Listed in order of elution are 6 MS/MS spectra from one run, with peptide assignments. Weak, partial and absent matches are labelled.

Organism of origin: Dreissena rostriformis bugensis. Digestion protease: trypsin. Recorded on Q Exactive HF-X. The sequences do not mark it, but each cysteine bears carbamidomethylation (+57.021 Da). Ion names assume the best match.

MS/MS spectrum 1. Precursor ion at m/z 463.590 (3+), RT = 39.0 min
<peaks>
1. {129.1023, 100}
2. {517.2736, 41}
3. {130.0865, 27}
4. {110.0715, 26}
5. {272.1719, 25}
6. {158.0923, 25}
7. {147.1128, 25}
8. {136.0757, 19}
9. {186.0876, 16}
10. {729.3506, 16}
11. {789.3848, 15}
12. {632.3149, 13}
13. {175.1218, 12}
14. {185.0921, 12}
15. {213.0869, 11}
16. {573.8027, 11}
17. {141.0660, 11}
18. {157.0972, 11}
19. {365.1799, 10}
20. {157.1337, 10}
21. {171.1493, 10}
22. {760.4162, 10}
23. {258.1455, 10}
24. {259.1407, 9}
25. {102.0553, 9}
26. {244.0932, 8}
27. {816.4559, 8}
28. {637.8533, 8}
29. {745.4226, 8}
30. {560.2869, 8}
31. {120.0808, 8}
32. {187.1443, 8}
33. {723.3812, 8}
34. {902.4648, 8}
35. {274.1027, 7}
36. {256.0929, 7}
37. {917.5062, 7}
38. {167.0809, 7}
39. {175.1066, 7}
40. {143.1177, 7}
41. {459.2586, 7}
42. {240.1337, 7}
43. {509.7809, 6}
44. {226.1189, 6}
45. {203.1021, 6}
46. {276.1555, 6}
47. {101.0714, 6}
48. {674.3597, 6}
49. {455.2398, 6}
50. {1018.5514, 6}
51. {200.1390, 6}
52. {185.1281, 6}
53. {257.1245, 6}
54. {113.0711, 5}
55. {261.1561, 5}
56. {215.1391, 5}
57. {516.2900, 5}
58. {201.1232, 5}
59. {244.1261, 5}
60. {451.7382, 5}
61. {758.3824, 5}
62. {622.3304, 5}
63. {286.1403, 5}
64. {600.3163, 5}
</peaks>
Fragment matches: {"y1": 147.11, "y2": 261.16, "y6": 745.42, "y7": 816.46, "y8": 917.51, "y8++": 459.26, "y9": 1018.55, "y9++": 509.78, "b2": 186.09, "b3": 257.12, "y1-H2O": 129.10, "y1-NH3": 130.09, "a2": 158.09, "imm(E)": 102.06}
Candidates:
- NAALTTANEKLNK at M+1, 99%
Modified residues: none
Matched intensity: 35%

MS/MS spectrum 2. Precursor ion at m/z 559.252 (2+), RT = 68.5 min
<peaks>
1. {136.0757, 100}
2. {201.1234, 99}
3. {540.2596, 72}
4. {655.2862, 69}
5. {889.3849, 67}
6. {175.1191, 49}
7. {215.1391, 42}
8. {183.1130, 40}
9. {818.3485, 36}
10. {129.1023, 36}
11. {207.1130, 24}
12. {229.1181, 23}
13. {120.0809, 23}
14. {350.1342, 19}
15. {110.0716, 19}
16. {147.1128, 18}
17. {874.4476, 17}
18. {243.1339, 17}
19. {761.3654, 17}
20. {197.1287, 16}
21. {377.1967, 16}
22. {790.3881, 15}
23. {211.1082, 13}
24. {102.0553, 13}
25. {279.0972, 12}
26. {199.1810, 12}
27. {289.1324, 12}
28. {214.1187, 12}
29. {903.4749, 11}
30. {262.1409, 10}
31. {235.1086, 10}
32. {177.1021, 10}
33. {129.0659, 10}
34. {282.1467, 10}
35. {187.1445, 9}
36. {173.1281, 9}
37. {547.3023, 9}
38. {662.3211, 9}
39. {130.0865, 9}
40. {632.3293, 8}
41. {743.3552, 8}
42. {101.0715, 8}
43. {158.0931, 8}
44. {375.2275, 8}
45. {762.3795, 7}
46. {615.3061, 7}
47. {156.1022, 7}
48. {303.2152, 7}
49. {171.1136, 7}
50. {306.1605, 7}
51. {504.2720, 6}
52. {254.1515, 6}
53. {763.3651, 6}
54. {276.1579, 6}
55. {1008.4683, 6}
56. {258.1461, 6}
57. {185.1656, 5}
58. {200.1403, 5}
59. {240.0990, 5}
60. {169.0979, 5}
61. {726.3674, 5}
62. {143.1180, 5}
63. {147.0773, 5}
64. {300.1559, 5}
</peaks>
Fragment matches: {"y1": 175.12, "y2": 306.16, "y3": 377.20, "y4": 540.26, "y5": 655.29, "y6": 818.35, "y7": 889.38, "b2": 229.12, "b3": 300.16, "y1-NH3": 158.09, "y2-NH3": 289.13, "b2-H2O": 211.11, "b3-H2O": 282.15, "a1": 102.06, "a2": 201.12, "internal VA-CO": 143.12, "internal VA": 171.11, "internal AY-CO": 207.11, "internal AY": 235.11, "internal YD": 279.10, "internal AYD": 350.13, "imm(Y)": 136.08}
Candidates:
- EVAYDYAMR, 99%
Modified residues: none
Matched intensity: 58%
Peptide ends: one end was not made by the enzyme

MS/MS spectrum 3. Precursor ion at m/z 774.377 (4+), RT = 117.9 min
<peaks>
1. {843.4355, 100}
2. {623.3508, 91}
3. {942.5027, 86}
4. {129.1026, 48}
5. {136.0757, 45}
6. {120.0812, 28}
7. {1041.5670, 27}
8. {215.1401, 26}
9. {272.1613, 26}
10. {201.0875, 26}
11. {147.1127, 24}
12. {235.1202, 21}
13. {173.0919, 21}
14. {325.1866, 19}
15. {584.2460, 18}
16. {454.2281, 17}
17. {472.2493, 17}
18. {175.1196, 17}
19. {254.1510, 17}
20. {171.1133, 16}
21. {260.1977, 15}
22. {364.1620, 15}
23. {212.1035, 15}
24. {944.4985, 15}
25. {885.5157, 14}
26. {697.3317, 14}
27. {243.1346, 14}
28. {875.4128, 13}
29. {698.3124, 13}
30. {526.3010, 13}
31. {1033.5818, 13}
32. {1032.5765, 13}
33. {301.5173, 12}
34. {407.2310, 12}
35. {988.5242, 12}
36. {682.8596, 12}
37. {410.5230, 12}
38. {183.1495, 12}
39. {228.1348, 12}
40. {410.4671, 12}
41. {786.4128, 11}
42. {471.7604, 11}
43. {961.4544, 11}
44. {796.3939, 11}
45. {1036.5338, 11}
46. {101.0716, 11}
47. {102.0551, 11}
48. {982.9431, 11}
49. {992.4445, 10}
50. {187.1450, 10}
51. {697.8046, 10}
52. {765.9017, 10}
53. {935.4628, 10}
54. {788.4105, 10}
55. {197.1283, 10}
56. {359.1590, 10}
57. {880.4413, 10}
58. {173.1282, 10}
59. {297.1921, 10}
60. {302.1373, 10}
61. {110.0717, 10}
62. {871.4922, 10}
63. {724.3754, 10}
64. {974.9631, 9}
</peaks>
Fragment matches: none
Candidates: unassigned

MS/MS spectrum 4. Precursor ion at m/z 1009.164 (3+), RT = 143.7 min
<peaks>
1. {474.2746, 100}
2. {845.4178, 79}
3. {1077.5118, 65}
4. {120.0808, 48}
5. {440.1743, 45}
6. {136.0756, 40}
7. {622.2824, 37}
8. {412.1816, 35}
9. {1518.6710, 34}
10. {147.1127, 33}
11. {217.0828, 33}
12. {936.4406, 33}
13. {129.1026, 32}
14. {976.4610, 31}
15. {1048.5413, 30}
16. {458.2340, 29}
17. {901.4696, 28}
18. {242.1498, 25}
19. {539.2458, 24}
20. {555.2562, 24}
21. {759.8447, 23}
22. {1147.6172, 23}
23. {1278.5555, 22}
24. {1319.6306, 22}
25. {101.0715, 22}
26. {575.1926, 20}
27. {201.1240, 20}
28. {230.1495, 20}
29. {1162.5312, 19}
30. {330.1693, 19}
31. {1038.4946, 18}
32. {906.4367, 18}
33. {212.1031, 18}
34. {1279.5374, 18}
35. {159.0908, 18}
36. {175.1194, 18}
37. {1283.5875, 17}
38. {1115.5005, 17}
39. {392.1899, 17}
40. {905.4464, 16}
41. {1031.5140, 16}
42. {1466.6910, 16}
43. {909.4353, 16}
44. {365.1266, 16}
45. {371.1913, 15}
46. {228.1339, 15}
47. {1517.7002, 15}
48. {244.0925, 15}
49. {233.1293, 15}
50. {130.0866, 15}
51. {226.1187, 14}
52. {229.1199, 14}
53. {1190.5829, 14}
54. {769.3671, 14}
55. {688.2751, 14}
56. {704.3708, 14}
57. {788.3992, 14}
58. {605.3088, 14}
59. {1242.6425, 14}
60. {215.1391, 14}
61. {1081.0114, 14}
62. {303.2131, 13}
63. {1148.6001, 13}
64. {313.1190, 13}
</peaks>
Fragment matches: {"y1": 147.11, "y4": 474.27, "y7": 788.40, "y8": 845.42, "y9": 976.46, "y10": 1077.51, "y11": 1190.58, "b8": 901.47, "b9": 1048.54, "b10": 1147.62, "y1-H2O": 129.10, "y1-NH3": 130.09, "b9-NH3": 1031.51, "b16-NH3++": 909.44, "internal GQEP": 412.18, "internal PNFVF": 605.31, "imm(Q)": 101.07, "imm(F)": 120.08}
Candidates:
- DVTKPNFVFVLTDDQDITMGGQEPMVK at M+1, 90%
Modified residues: none
Matched intensity: 40%

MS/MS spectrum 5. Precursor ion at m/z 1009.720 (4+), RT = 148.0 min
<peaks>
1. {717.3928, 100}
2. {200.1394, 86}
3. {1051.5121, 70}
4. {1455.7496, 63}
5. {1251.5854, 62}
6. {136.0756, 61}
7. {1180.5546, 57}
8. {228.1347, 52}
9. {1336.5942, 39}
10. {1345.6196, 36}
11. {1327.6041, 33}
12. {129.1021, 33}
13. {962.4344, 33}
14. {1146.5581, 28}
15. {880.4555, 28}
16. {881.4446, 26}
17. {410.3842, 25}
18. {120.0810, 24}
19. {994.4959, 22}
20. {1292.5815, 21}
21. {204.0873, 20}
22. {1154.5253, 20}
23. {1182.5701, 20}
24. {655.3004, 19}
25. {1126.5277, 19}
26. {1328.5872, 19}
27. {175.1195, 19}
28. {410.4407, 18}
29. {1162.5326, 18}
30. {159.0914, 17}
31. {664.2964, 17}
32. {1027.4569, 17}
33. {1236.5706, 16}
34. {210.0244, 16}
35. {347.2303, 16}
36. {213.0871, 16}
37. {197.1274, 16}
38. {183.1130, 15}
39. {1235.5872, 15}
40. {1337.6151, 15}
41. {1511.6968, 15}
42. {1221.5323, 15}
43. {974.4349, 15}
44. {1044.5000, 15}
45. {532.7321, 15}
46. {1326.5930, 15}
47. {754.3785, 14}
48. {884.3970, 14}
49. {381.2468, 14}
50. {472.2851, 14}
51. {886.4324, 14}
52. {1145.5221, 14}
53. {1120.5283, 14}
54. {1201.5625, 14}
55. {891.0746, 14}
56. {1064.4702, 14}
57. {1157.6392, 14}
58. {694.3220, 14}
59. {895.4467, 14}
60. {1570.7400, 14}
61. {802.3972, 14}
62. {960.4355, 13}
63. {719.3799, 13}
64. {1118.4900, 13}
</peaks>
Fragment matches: {"y3": 347.23, "y6": 717.39, "y7": 880.46, "y8": 994.50, "y9": 1051.51, "y10": 1180.55, "y11": 1251.59, "b2": 228.13, "b9": 886.43, "b14": 1345.62, "b23++": 1235.59, "b24++": 1292.58, "b25+++": 891.07, "y1-H2O": 129.10, "y10-H2O": 1162.53, "b12-NH3": 1126.53, "b14-H2O": 1327.60, "b14-NH3": 1328.59, "b22-NH3++": 1145.52, "a2": 200.14, "internal DP": 213.09, "imm(Y)": 136.08, "imm(W)": 159.09}
Candidates:
- NLSADKAGELSGSDPDYAMRDLYNSIAEGNYPSWSLK at M+1, 50%
- NLSADKAGELSGSDPDYAMRDLYN[Deamidated]SIAEGNYPSWSLK, 40%

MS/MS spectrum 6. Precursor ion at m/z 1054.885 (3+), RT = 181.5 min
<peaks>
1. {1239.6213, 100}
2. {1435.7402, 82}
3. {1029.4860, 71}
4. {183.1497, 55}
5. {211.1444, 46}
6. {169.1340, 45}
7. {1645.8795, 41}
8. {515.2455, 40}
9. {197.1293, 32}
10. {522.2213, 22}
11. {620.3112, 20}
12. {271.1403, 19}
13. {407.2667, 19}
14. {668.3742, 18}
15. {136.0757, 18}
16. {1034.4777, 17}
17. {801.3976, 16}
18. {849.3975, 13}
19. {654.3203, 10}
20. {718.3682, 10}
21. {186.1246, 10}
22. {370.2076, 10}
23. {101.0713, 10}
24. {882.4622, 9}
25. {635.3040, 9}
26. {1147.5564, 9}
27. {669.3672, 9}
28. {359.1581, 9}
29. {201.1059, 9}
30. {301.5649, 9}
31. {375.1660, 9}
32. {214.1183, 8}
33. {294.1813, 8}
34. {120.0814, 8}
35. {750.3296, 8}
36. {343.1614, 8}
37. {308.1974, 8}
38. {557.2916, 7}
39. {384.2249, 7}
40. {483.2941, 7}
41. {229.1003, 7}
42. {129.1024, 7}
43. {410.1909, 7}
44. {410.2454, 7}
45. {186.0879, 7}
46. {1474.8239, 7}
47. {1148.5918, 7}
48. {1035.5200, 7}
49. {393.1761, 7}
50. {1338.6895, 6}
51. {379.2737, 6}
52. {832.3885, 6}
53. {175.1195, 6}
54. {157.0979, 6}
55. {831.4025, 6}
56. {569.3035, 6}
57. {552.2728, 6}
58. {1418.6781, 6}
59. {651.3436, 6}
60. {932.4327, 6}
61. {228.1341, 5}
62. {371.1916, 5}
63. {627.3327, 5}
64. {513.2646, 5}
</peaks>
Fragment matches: {"y1": 175.12, "y6": 654.32, "y7": 801.40, "y8": 932.43, "y9": 1029.49, "y9++": 515.25, "y11": 1239.62, "y11++": 620.31, "y12": 1338.69, "y13": 1435.74, "y13++": 718.37, "y15": 1645.88, "b3": 393.18, "b4": 522.22, "b5": 635.30, "b6": 750.33, "b7": 849.40, "b9": 1034.48, "b10": 1147.56, "b3-H2O": 375.17, "internal VG-CO": 129.10, "internal VG": 157.10, "internal VP-CO": 169.13, "internal PI-CO": 183.15, "internal GQ": 186.09, "internal VN-CO": 186.12, "internal VP": 197.13, "internal PM-CO": 201.11, "internal PI": 211.14, "internal VN": 214.12, "internal PM": 229.10, "internal GVN": 271.14, "internal PVP": 294.18, "internal PIP": 308.20, "internal TQE": 359.16, "internal GVNV": 370.21, "internal QEI": 371.19, "internal IGVN": 384.22, "internal VPIP": 407.27, "imm(Q)": 101.07, "imm(F)": 120.08, "imm(Y)": 136.08}
Candidates:
- YTQEIDVGQIGVNVPIPVPLPMFSFTGSR at M+1, 85%
- YTQEIDVGQIGVN[Deamidated]VPIPVPLPMFSFTGSR, 15%
Modified residues: none
Matched intensity: 84%